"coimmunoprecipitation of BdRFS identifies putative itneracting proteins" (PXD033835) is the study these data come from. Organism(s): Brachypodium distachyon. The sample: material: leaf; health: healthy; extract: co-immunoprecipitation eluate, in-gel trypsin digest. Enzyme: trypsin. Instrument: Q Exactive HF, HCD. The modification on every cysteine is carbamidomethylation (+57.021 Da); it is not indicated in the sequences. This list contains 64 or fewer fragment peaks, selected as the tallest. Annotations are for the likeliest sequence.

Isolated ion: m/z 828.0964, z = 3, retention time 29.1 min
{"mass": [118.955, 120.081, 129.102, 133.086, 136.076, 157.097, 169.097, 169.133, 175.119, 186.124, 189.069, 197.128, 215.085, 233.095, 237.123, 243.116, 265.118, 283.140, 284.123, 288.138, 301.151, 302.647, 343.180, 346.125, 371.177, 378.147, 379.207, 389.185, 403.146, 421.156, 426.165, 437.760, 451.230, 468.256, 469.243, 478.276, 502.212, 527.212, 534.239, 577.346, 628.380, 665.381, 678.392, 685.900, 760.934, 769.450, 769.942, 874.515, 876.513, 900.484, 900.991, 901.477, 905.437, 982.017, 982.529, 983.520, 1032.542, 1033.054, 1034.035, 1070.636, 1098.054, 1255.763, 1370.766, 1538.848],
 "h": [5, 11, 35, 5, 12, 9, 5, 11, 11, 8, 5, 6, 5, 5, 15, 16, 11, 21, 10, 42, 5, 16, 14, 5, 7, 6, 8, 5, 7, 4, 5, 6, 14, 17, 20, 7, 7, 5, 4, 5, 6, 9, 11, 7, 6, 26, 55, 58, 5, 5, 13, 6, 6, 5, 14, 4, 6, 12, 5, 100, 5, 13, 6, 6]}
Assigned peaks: 175.119 is y1 | 379.207 is y3 | 478.276 is y4 | 577.346 is y5 | 678.392 is y6 | 874.515 is y8 | 437.760 is y8++ | 1070.636 is y10 | 1255.763 is y12 | 628.380 is y12++ | 769.450 is y15++ | 900.484 is y17++ | 982.017 is y18++ | 1032.542 is y19++ | 1098.054 is y20++ | 157.097 is b2 | 288.138 is b3 | 760.934 is y15-NH3++ | 502.212 is b5-H2O | 129.102 is a2 | 169.097 is internal PA | 169.133 is internal PV-CO | 186.124 is internal GK | 189.069 is internal GM | 197.128 is internal PV | 215.085 is internal MT-H2O | 233.095 is internal MT | 237.123 is internal TY-CO | 265.118 is internal TY | 283.140 is internal PAN | 284.123 is internal DPA | 421.156 is internal GMMT | 426.165 is internal YFD | 468.256 is internal PANGK | 527.212 is internal TYFD | 120.081 is imm(F) | 136.076 is imm(Y)
Match: VGMMTYFDPANGKPVPVTVVGFR, 0.99
Modifications: none
Molecular formula: C114H176N28O30S2
Explained intensity: 66%
Bond coverage: 14 of 22
Source protein: Large ribosomal subunit protein uL3c (LOC100835651, A0A0Q3J4F2)
Protein positions: 48-70
Protein's organism: Brachypodium distachyon